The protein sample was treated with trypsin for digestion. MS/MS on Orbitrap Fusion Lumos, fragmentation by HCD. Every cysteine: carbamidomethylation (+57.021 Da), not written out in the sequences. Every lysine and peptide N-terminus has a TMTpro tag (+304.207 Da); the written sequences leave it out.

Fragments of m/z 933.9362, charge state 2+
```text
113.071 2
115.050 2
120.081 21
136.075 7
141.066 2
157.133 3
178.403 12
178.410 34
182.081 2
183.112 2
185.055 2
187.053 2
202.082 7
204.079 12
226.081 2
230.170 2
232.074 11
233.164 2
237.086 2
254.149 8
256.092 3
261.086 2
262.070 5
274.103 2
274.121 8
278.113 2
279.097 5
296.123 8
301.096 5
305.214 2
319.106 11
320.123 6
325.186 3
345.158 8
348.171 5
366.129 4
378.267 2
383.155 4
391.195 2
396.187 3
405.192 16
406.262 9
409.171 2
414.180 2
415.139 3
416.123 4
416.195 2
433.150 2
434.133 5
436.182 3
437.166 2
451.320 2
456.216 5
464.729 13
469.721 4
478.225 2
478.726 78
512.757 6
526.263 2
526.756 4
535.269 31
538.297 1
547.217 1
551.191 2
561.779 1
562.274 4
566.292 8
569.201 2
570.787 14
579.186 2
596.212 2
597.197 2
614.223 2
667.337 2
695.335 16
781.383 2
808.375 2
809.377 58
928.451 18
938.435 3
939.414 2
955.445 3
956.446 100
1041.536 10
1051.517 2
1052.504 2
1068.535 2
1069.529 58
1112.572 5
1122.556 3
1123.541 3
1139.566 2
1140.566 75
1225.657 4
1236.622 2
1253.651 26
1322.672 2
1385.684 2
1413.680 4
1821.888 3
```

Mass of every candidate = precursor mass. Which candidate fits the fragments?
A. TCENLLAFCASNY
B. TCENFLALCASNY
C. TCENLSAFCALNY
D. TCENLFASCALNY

B

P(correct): 99%
Peaks accounted for: 120.081 (imm. F), 136.075 (imm. Y), 182.081 (y1), 202.082 (int SN), 204.079 (int CA-CO), 232.074 (int CA), 274.121 (int LC), 278.113 (y2-H2O), 279.097 (y2-NH3), 296.123 (y2), 301.096 (int CAS-H2O), 305.214 (cleaved tag), 319.106 (int CAS), 345.158 (int ALC), 366.129 (y3-NH3), 378.267 (a1), 383.155 (y3), 406.262 (b1), 416.195 (int ALCA), 433.150 (int CASN), 436.182 (y4-H2O), 437.166 (y4-NH3), 538.297 (a2), 551.191 (int CENF), 566.292 (b2), 596.212 (y5-H2O), 597.197 (y5-NH3), 614.223 (y5), 667.337 (a3), 695.335 (b3), 781.383 (a4), 809.377 (b4), 928.451 (a5), 938.435 (b5-H2O), 939.414 (b5-NH3), 956.446 (b5), 1041.536 (a6), 1051.517 (b6-H2O), 1052.504 (b6-NH3), 1069.529 (b6), 1112.572 (a7), 1122.556 (b7-H2O), 1123.541 (b7-NH3), 1140.566 (b7), 1225.657 (a8), 1236.622 (b8-NH3), 1253.651 (b8), 1385.684 (a9), 1413.680 (b9)